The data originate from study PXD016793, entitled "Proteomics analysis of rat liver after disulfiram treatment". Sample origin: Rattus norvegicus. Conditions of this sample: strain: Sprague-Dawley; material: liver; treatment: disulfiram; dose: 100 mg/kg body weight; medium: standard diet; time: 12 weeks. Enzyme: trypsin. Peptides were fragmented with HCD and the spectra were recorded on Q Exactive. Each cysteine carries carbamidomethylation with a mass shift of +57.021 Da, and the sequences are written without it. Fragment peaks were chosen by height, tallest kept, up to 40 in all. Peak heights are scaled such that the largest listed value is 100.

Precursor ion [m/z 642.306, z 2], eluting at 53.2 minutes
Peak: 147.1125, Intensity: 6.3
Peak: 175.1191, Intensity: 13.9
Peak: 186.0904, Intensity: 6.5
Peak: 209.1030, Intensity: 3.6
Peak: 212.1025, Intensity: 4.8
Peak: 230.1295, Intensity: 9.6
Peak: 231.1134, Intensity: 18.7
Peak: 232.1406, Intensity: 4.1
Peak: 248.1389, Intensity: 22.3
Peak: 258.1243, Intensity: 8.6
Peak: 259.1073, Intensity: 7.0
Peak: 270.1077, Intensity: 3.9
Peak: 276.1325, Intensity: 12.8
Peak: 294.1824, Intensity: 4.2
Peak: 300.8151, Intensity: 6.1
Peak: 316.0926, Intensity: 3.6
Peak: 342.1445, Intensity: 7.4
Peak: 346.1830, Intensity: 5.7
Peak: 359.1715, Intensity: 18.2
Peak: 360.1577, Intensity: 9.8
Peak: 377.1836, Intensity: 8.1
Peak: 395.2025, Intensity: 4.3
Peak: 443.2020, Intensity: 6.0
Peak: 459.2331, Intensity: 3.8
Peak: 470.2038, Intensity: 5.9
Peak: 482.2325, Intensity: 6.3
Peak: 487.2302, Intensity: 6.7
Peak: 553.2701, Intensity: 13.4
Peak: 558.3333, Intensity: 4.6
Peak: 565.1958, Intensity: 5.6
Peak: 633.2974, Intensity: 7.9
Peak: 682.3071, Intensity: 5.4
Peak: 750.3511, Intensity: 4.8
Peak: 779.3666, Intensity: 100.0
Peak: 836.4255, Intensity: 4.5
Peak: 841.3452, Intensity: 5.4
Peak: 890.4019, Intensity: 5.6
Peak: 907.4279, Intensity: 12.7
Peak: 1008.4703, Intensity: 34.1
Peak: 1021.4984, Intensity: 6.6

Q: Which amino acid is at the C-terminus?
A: The residue is arginine (R).

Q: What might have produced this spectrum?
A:
1. QFTQPEASYGR (99%)

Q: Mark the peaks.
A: y1 (175.1191), y2 (232.1406), a2 (248.1389), b2-H2O (258.1243), b2-NH3 (259.1073), b2 (276.1325), b3-H2O (359.1715), b3-NH3 (360.1577), b3 (377.1836), y3 (395.2025), y4 (482.2325), b4-H2O (487.2302), y5 (553.2701), p-H2O²⁺ (633.2974), y6 (682.3071), y7 (779.3666), y8-NH3 (890.4019), y8 (907.4279), y9 (1008.4703)

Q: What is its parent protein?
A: Drebrin-like protein (Dbnl, Q9JHL4), residues 297 to 307.